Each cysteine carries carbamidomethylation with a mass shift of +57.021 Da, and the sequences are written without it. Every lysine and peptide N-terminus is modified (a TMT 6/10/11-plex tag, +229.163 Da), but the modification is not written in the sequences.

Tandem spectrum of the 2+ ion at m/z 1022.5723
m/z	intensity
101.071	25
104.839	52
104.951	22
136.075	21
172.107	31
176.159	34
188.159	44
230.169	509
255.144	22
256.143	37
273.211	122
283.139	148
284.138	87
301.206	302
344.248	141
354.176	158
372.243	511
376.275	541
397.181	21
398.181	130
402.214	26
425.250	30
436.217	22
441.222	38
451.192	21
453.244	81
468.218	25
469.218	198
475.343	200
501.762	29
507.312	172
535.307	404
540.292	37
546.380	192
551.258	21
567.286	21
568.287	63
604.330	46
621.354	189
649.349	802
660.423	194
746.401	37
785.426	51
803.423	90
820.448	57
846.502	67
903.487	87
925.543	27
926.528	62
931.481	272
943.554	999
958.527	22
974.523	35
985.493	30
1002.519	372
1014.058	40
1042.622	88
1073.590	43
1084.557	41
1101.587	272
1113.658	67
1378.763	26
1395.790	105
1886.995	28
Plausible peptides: {"AAYNPGQAVPWNAVK": "near certain, 99%"}
Mods: only the fixed ones
Molecular formula: C89[13C]8H148N22[15N]2O24
Theoretical neutral mass: 2043.1307 Da
Precursor error: -0.3 ppm
Matched intensity: 92%
Bonds covered: 14 of 14
From protein: Cell cycle and apoptosis regulator protein 2 (CCAR2, Q8N163)
Protein positions: 98-112
Organism: Homo sapiens
Observed mass: 2043.130 Da
Order not shown by the fragments: none
Fragment matches: 101.071 = Q immonium | 136.075 = Y immonium | 230.169 = intact tag | 256.143 = int. PW-CO | 273.211 = a1 | 283.139 = int. PGQ | 284.138 = int. PW | 301.206 = b1 | 344.248 = a2 | 354.176 = int. PGQA | 372.243 = b2 | 376.275 = y1 | 397.181 = int. NPGQ | 398.181 = int. PWN | 453.244 = int. PGQAV | 469.218 = int. PWNA | 475.343 = y2 | 507.312 = a3 | 535.307 = b3 | 546.380 = y3 | 568.287 = int. PWNAV | 621.354 = a4 | 649.349 = b4 | 660.423 = y4 | 746.401 = b5 | 803.423 = b6 | 846.502 = y5 | 903.487 = a7 | 926.528 = y6-NH3 | 931.481 = b7 | 943.554 = y6 | 974.523 = a8 | 985.493 = b8-NH3 | 1002.519 = b8 | 1014.058 = precursor-NH3 2+ | 1042.622 = y7 | 1073.590 = a9 | 1084.557 = b9-NH3 | 1101.587 = b9 | 1113.658 = y8 | 1378.763 = y11-NH3 | 1395.790 = y11

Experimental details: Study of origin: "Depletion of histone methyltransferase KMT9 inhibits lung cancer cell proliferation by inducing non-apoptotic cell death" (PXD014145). The biological material was derived from Homo sapiens. The sample: strain: A549; material: cells; time: 3 days after transfection; medium: DMEM with 10% fetal calf serum; mixed conditions: siControl and siKMT9alpha knock-down, 4 replicates each. The sample was digested using trypsin. Which instrument and fragmentation? Q Exactive and HCD.